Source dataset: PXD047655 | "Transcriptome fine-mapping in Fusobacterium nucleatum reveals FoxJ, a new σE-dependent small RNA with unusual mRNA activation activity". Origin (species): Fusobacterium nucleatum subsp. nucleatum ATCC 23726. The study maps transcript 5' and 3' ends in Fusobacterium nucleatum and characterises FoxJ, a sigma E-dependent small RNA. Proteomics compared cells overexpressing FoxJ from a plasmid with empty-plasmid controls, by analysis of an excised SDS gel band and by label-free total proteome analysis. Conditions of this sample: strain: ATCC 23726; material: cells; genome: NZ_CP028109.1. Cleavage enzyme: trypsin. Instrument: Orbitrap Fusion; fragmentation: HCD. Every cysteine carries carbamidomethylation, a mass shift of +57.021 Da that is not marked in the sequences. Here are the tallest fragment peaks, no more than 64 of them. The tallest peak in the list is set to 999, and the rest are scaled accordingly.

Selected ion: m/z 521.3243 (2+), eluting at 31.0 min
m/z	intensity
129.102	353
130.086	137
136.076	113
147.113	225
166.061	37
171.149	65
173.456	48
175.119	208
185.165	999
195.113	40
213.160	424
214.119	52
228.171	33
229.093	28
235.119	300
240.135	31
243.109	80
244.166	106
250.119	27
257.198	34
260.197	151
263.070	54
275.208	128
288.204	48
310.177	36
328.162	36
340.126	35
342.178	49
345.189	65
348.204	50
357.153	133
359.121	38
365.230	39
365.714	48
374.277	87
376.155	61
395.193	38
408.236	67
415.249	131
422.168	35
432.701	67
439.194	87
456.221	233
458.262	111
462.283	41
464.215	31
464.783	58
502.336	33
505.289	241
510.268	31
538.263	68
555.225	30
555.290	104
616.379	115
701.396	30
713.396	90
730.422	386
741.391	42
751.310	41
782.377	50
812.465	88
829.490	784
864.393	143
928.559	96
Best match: LVVNNQVKK
Match confidence: 0.99
PTMs: none
Chemical formula: C46H84N14O13
Theoretical neutral mass: 1040.6342 Da
Mass error: -0.2 ppm
Share of listed intensity explained: 63%
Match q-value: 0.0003
Taxon: Fusobacterium nucleatum
Measured neutral mass: 1040.634 Da
Residues the ladder does not order: none
Fragment ions:
- 129.102: y(1)-H2O
- 130.086: y(1)-NH3
- 147.113: y(1)
- 185.165: a(2)
- 213.160: b(2)
- 214.119: internal-VN
- 228.171: internal-VK
- 229.093: internal-NN
- 243.109: internal-NQ
- 257.198: y(2)-H2O
- 275.208: y(2)
- 328.162: internal-VNN
- 342.178: internal-NQV
- 357.153: internal-NNQ
- 365.714: y(6)²⁺
- 374.277: y(3)
- 415.249: y(7)²⁺
- 456.221: internal-VNNQ
- 464.783: y(8)²⁺
- 502.336: y(4)
- 616.379: y(5)
- 713.396: y(6)-NH3
- 730.422: y(6)
- 812.465: y(7)-NH3
- 829.490: y(7)
- 928.559: y(8)